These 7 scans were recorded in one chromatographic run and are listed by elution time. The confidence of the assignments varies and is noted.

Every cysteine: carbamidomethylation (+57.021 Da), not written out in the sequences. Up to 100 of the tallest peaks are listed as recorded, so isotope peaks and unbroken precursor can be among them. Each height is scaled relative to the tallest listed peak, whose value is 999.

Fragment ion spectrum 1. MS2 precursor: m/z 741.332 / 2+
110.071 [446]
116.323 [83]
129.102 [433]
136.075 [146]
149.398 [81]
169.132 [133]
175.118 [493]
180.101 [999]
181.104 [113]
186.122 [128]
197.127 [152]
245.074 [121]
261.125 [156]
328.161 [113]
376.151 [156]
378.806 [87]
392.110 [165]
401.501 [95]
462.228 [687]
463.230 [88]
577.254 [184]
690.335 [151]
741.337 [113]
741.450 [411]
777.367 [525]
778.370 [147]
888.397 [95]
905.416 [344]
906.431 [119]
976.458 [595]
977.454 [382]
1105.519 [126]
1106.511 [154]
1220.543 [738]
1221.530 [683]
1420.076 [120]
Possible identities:
1) LM[+15.9949]DEAQSLDTADR via the M+1 peak, probability 0.99
Backbone bonds with an ion: 9 of 12 | Order not fixed by the main ion series: L1-M2, T10-D12
Peaks accounted for: 175.118 = y1, 197.127 = b2-CH4SO, 245.074 = int(DE), 261.125 = b2, 376.151 = b3, 392.110 = int(M[+15.9949]DE), 462.228 = y4, 463.230 = y4 isotope, 577.254 = y5, 690.335 = y6, 777.367 = y7, 778.370 = y7 isotope, 888.397 = y8-NH3, 905.416 = y8, 976.458 = y9, 977.454 = y9 isotope, 1220.543 = y11

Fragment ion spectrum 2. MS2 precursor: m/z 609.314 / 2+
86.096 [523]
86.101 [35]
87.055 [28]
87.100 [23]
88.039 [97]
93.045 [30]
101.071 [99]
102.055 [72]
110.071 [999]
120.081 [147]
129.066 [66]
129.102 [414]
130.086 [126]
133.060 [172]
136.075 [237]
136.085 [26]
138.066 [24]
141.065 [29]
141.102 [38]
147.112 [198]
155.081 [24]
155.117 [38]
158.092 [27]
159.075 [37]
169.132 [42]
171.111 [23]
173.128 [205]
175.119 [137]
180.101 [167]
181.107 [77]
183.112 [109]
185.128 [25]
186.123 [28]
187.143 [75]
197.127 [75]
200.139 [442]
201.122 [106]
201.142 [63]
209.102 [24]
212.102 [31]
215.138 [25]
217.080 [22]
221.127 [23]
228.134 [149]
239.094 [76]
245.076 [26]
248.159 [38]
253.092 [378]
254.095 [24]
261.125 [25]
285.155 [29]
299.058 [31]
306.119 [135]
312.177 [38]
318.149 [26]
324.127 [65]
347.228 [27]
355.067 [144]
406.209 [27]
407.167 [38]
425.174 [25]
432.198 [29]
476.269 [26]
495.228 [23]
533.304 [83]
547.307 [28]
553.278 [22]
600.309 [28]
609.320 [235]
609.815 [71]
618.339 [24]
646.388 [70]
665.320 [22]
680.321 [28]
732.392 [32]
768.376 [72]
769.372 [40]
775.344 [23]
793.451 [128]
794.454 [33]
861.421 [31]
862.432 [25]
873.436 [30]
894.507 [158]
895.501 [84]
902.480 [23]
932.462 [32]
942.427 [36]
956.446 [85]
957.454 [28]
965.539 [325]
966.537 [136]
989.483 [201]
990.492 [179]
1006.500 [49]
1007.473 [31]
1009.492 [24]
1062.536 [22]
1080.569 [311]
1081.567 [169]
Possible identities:
1) NLGAENAAESLK via the M+1 peak, probability 0.98
Backbone bonds with an ion: 9 of 11 | Order not fixed by the main ion series: N1-L2, S10-L11
Peaks accounted for: 86.096 = imm L/I, 87.055 = a1, 87.100 = imm L/I isotope, 102.055 = imm E, 129.102 = y1-H2O, 130.086 = y1-NH3, 147.112 = y1, 200.139 = a2, 201.142 = a2 isotope, 228.134 = b2, 285.155 = b3, 347.228 = y3, 476.269 = y4, 547.307 = y5, 618.339 = y6, 732.392 = y7, 861.421 = y8, 862.432 = y8 isotope, 932.462 = y9, 989.483 = y10, 990.492 = y10 isotope

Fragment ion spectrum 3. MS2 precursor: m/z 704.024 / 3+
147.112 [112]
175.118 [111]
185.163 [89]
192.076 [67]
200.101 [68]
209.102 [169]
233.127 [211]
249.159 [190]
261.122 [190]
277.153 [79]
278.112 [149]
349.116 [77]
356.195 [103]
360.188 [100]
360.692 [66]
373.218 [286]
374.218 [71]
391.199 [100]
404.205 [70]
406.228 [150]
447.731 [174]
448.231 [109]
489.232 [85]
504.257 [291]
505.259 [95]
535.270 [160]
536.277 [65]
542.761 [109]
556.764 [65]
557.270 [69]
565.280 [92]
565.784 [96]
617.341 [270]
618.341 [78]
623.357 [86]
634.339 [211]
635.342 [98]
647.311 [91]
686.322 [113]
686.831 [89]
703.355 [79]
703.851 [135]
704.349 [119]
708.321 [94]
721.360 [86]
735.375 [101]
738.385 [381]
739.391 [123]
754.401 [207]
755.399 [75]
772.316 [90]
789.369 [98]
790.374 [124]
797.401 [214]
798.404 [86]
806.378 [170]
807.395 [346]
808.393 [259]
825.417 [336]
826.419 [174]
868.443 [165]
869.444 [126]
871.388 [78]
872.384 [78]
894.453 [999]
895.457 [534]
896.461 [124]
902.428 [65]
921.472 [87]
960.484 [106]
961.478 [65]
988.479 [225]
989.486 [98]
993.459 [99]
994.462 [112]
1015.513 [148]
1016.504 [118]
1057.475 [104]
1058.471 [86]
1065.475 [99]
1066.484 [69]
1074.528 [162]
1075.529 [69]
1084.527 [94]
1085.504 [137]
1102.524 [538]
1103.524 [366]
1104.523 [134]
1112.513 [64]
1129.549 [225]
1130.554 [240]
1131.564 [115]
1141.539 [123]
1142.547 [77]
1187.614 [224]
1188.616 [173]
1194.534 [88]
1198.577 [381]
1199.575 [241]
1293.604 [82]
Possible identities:
1) QARPVADSYNIPYVETSAK via the M+1 peak, probability 0.99
Backbone bonds with an ion: 12 of 18 | Order not fixed by the main ion series: Q1-A2, R3-A6, T16-A18
Peaks accounted for: 147.112 = y1, 200.101 = b2, 233.127 = int(PY-CO), 261.122 = int(PY), 278.112 = int(YN), 360.188 = int(PYV), 391.199 = int(YNI), 404.205 = b8-H2O++, 406.228 = y4, 447.731 = y8++, 448.231 = y8++ isotope, 489.232 = int(PYVE), 535.270 = y5, 536.277 = y5 isotope, 542.761 = b10-H2O++, 623.357 = b6, 634.339 = y6, 635.342 = y6 isotope, 721.360 = b7-NH3, 738.385 = b7, 739.391 = b7 isotope, 797.401 = y7, 798.404 = y7 isotope, 825.417 = b8, 826.419 = b8 isotope, 894.453 = y8, 895.457 = y8 isotope, 896.461 = y8 2nd isotope, 960.484 = a9, 988.479 = b9, 989.486 = b9 isotope, 1074.528 = a10, 1075.529 = a10 isotope, 1085.504 = b10-NH3, 1102.524 = b10, 1103.524 = b10 isotope, 1104.523 = b10 2nd isotope, 1198.577 = b11-NH3, 1199.575 = b11-NH3 isotope

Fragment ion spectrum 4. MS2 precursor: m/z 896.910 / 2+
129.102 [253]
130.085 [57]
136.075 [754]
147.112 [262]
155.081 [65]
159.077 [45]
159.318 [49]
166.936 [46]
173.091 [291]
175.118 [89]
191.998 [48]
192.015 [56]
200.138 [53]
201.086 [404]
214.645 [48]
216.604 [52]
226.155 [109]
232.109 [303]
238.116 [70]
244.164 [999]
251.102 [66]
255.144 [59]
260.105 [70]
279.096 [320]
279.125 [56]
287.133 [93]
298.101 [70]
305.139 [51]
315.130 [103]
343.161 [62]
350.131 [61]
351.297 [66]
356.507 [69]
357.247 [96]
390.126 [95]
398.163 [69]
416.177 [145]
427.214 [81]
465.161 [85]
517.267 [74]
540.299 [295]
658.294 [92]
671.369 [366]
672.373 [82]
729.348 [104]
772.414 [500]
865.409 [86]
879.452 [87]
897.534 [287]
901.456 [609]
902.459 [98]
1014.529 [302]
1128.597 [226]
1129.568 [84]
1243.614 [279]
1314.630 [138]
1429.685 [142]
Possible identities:
1) AEYDAN[+0.9840]NLETGQEIPK, probability 0.50
2) AEYDANN[+0.9840]LETGQEIPK, probability 0.50
Too few site-determining ions to place the modification firmly.
Peaks accounted for under the best match: 129.102 = y1-H2O, 130.085 = y1-NH3, 136.075 = imm Y, 147.112 = y1, 159.077 = int(TG), 173.091 = a2, 201.086 = b2, 226.155 = y2-H2O, 244.164 = y2, 251.102 = int(YD-CO), 279.096 = int(YD), 287.133 = int(TGQ), 315.130 = int(GQE), 343.161 = int(N[+0.9840]NL), 350.131 = int(YDA), 357.247 = y3, 416.177 = int(ETGQ), 465.161 = int(YDAN[+0.9840]), 671.369 = y6, 672.373 = y6 isotope, 772.414 = y7, 901.456 = y8, 902.459 = y8 isotope, 1243.614 = y11, 1429.685 = y13

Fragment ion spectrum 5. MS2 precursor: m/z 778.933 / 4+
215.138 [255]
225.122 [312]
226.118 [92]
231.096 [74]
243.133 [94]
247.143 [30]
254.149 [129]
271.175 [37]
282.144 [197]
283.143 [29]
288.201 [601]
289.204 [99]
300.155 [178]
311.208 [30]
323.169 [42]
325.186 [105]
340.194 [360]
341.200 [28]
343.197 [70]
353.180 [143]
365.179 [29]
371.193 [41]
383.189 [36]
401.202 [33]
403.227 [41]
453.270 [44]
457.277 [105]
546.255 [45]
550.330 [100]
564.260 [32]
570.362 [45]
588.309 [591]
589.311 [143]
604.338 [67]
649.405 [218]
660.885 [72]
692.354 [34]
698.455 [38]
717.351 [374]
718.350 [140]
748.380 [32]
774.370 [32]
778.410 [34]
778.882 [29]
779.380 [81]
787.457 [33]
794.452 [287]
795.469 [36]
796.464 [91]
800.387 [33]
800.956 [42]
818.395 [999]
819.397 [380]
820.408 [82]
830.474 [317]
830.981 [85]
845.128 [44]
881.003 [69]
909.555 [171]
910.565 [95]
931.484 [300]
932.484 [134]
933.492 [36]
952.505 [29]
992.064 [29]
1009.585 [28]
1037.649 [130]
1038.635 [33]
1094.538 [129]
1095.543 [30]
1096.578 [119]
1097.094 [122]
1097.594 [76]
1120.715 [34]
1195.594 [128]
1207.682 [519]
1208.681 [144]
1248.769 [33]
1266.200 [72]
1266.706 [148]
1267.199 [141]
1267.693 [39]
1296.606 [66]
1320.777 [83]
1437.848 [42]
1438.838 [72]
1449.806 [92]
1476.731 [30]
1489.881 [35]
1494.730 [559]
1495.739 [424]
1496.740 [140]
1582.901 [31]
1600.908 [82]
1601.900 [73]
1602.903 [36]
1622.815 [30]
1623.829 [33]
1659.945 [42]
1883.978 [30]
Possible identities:
1) ELGAPIPNKPLVFLKPTTTYITEGQDIR via the M+1 peak, probability 0.99
Backbone bonds with an ion: 14 of 27 | Order not fixed by the main ion series: E1-L2, P5-I6, P7-L14, P16-T18, G24-Q25, I27-R28
Peaks accounted for: 215.138 = a2, 225.122 = b2-H2O, 226.118 = int(GAP), 231.096 = int(TE), 243.133 = b2, 247.143 = int(VF), 271.175 = y2-NH3, 282.144 = b3-H2O, 288.201 = y2, 289.204 = y2 isotope, 300.155 = b3, 325.186 = int(IPN), 340.194 = int(PNK), 341.200 = int(PNK) isotope, 343.197 = a4, 353.180 = b4-H2O, 371.193 = b4, 401.202 = int(PTTT), 403.227 = y3, 457.277 = int(PLVF), 550.330 = int(PIPNK), 570.362 = int(PLVFL), 588.309 = y5, 589.311 = y5 isotope, 649.405 = int(PNKPLV), 698.455 = int(PLVFLK), 717.351 = y6, 718.350 = y6 isotope, 800.387 = y7-H2O, 818.395 = y7, 819.397 = y7 isotope, 820.408 = y7 2nd isotope, 931.484 = y8, 932.484 = y8 isotope, 933.492 = y8 2nd isotope, 1009.585 = b19++, 1094.538 = y9, 1095.543 = y9 isotope, 1195.594 = y10, 1266.200 = y22++, 1266.706 = y22++ isotope, 1267.199 = y22++ 2nd isotope, 1267.693 = y22++ 3rd isotope, 1476.731 = y13-H2O, 1489.881 = b14, 1494.730 = y13, 1495.739 = y13 isotope, 1496.740 = y13 2nd isotope, 1622.815 = y14, 1623.829 = y14 isotope

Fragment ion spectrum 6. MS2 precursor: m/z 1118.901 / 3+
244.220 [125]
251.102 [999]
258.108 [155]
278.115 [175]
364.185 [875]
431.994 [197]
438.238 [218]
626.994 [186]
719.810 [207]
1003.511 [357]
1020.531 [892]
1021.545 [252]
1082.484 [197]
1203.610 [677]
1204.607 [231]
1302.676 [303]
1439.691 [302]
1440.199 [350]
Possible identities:
1) SYIIPGITPGHDGLDQNSWVTVQLNDGSEIK via the M+1 peak, probability 0.40
2) SYIIPGITPGHDGLDQN[+0.9840]SWVTVQLNDGSEIK, probability 0.15
Deamidation and a 13C precursor both add about 1 Da.
Peaks accounted for under the best match: 251.102 = b2, 364.185 = b3, 1003.511 = y9, 1203.610 = y11, 1204.607 = y11 isotope, 1302.676 = y12, 1439.691 = b27++, 1440.199 = b27++ isotope

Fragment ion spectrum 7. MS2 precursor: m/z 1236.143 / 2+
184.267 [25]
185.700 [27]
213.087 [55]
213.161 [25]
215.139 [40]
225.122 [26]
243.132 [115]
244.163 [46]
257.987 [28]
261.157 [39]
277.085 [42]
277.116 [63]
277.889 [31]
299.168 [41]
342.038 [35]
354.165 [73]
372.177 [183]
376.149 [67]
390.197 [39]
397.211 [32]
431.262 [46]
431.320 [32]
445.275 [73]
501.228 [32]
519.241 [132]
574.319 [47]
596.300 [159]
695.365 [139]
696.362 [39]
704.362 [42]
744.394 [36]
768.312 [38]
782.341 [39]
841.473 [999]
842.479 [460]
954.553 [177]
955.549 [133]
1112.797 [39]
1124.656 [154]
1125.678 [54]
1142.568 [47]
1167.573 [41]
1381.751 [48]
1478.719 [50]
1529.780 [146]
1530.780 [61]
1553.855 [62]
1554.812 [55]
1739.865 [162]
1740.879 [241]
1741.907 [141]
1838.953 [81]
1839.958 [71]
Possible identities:
1) ELEFIVGEGDEQGIIPGLEQAVK via the M+1 peak, probability 0.99
Backbone bonds with an ion: 11 of 22 | Order not fixed by the main ion series: E1-L2, G7-D10, E11-Q12, G13-I14, P16-L18, Q20-K23
Peaks accounted for: 215.139 = a2, 225.122 = b2-H2O, 243.132 = b2, 261.157 = int(FI), 277.116 = int(EF), 299.168 = int(QGI), 354.165 = b3-H2O, 372.177 = b3, 390.197 = int(LEF), 445.275 = y4, 501.228 = b4-H2O, 519.241 = b4, 574.319 = y5, 596.300 = int(PGLEQA), 841.473 = y8, 842.479 = y8 isotope, 954.553 = y9, 955.549 = y9 isotope, 1124.656 = y11, 1381.751 = y13, 1739.865 = y17, 1740.879 = y17 isotope, 1838.953 = y18, 1839.958 = y18 isotope

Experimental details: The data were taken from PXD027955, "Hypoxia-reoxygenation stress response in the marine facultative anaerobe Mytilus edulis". The specimen is from Mytilus edulis. Sample conditions: material: digestive gland mitochondria; extract: phosphoprotein enrichment; treatment: normoxic control. Enzyme: trypsin. The experiment used Q Exactive as its mass spectrometer.